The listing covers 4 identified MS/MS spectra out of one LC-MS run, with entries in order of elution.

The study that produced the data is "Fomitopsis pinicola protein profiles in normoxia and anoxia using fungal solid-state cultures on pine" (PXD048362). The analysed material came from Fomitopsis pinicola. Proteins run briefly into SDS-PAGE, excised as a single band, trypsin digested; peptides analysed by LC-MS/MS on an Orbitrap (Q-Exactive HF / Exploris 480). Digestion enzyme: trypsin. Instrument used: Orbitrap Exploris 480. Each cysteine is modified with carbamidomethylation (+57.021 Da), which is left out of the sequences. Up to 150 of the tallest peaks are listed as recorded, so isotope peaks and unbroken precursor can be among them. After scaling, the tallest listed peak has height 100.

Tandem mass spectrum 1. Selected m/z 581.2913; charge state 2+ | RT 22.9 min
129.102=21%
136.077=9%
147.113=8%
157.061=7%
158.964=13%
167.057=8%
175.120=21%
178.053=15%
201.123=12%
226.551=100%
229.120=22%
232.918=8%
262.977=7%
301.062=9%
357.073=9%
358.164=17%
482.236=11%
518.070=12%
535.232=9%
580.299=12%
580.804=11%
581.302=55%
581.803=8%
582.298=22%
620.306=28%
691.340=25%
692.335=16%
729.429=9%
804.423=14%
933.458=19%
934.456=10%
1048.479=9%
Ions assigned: y1+ at 175.120, y5+ at 620.306, y6+ at 691.340, y7+ at 804.423, y8+ at 933.458, y9+ at 1048.479, b2+ at 229.120, b3+ at 358.164, a2+ at 201.123, y8+ M+1 at 934.456
Putative IDs: {"LDELATQSER": 0.99}

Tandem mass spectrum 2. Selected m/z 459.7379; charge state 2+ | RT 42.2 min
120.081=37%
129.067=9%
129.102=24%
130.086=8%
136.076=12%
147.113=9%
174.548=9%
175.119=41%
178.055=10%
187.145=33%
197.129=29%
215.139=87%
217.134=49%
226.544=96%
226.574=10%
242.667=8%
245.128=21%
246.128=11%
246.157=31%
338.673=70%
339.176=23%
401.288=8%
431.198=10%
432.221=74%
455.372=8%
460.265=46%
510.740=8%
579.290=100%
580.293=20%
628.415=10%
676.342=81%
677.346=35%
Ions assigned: y1+ at 175.119, y2+ at 246.157, y4+ at 432.221, y5+ at 579.290, y6+ at 676.342, y6++ at 338.673, a2+ at 215.139, internal PF-CO at 217.134, internal PF at 245.128, imm. F at 120.081, y6++ M+1 at 339.176, y5+ M+1 at 580.293, y6+ M+1 at 677.346
Putative IDs: {"ELPFGEAR": 0.98}

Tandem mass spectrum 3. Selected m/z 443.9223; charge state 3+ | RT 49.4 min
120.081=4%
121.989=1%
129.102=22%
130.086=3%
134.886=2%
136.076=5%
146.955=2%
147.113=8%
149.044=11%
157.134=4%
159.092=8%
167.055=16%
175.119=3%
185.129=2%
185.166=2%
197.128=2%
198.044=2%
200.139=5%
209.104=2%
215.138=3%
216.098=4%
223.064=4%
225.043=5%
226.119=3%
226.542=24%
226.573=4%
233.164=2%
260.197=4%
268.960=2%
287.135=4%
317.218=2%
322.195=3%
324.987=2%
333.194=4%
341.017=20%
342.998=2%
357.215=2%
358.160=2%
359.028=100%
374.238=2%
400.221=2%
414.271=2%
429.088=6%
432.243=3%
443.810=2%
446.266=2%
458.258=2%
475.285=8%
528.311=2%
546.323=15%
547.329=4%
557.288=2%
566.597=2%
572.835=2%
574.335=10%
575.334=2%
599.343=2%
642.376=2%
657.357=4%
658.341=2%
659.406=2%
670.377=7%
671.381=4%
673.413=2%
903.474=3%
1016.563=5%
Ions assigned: y1+ at 147.113, y2+ at 333.194, y5+ at 574.335, b4+ at 414.271, b7+ at 657.357, y1-H2O+ at 129.102, y1-NH3+ at 130.086, imm. W at 159.092, y5+ M+1 at 575.334
Putative IDs: {"KTIAADGVGALWK": 0.90}
Apparently also in the isolation window: LAKLDELATNLK, charge 3, m/z 443.60; its peaks: b2+ at 185.129, y2+ at 260.197, y3+ at 374.238, y4+ at 475.285, y5+ at 546.323, y6+ at 659.406, b6+ at 670.377, y8+ at 903.474, y9+ at 1016.563

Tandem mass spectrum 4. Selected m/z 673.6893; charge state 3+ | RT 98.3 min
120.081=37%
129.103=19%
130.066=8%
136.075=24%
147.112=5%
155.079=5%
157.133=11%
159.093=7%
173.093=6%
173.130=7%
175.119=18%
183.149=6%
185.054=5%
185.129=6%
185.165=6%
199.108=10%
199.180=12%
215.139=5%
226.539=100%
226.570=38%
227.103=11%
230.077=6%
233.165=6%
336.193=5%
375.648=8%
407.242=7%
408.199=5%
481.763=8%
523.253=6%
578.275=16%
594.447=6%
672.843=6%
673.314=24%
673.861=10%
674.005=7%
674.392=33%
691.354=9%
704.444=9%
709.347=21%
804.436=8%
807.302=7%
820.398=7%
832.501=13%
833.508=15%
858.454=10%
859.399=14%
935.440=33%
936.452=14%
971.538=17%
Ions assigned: y1+ at 175.119, y6+ at 709.347, y8+ at 935.440, b7+ at 858.454, b8+ at 971.538, imm. F at 120.081, imm. W at 159.093
Putative IDs: {"KPWIADFLIPEFGVACR": 0.90}